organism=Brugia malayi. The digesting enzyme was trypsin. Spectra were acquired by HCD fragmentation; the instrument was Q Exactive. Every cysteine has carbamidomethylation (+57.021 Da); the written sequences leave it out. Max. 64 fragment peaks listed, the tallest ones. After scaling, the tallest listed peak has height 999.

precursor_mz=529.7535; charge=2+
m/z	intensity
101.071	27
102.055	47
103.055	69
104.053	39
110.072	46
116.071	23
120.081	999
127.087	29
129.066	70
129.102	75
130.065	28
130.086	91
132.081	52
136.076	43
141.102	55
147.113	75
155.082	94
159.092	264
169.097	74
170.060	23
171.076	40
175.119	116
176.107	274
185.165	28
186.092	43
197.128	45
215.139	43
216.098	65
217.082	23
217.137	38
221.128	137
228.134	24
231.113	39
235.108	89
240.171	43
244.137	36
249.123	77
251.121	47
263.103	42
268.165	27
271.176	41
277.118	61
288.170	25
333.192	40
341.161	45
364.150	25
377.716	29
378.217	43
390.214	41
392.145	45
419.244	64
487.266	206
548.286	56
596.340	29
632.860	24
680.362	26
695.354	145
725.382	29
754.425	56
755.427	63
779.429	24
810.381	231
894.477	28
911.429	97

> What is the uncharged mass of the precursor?
The expression (m/z − 1.00728) × 2 evaluates to 1057.492 Da.

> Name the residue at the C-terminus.
The residue is arginine (R).

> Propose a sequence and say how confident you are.
FTDFEMIR
Reliability: 99%
Other candidates: none

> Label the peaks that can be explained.
175.119 → y1
419.244 → y3
548.286 → y4
695.354 → y5
810.381 → y6
911.429 → y7
249.123 → b2
364.150 → b3
271.176 → y2-17
231.113 → b2-18
221.128 → a2
217.082 → internal-TD
235.108 → internal-DF-28
263.103 → internal-DF
277.118 → internal-FE
392.145 → internal-DFE
102.055 → imm. E
104.053 → imm. M
120.081 → imm. F

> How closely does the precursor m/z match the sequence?
Error +2.1 ppm vs. calculated m/z 529.7524.

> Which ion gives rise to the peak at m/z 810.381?
The ion observed at m/z 810.381 is y6. It represents the last 6 residues (DFEMIR), charge 1+.

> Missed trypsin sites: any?
There are none.

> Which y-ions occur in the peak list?
y1, y3, y4, y5, y6 and y7.